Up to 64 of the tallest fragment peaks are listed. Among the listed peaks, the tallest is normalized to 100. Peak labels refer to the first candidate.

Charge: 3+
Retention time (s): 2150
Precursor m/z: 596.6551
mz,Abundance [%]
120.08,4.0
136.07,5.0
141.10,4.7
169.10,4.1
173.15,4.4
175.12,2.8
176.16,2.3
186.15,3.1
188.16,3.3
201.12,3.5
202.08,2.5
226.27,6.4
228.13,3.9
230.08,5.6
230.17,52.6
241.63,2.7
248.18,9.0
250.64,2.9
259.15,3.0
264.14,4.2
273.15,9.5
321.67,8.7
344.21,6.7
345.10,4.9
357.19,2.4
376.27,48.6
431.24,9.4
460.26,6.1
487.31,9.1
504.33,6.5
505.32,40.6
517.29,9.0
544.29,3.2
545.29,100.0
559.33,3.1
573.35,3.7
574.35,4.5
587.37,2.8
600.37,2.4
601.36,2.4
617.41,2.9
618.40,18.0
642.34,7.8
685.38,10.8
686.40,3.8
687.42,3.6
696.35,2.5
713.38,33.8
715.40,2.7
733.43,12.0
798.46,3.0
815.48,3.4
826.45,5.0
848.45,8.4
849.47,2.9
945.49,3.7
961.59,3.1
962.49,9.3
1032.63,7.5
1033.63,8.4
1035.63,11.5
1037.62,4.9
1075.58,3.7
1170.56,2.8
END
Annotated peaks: {"141.10": "internal PA-28", "169.10": "internal PA", "202.08": "internal SN", "228.13": "internal LN", "230.08": "internal ND", "230.17": "whole tag", "344.21": "b1", "345.10": "internal NDN(deam)", "376.27": "y1", "431.24": "b2", "487.31": "y2-18", "505.32": "y2", "517.29": "a3", "545.29": "b3", "618.40": "y3", "642.34": "b4", "685.38": "a5", "696.35": "b5-17", "713.38": "b5", "733.43": "y4", "798.46": "a6", "826.45": "b6", "848.45": "y5", "962.49": "y6", "1075.58": "y7", "1170.56": "b9"}
Top hit: (tmt)-NSNPALNDN(deam)LEK(tmt)
Confidence: 99%
Mods: a TMT 6/10/11-plex tag on the N-terminus, deamidation on N9 and a TMT 6/10/11-plex tag on K12; Formula: C70[13C]8H128N18[15N]2O27; Theoretical neutral mass: 1786.9467 Da; Intensity explained: 71%; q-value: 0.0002

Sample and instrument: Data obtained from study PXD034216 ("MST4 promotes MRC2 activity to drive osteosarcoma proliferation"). Organism: Homo sapiens. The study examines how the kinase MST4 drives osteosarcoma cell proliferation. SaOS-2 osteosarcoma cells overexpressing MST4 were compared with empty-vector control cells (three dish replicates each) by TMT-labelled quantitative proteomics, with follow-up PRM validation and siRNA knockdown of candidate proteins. Conditions of this sample: strain: SaOS-2; material: osteosarcoma cells; tmt mix: MST4 overexpression and empty vector control, three replicates each. Digestion was done with trypsin. Which instrument and fragmentation? Orbitrap Fusion and HCD.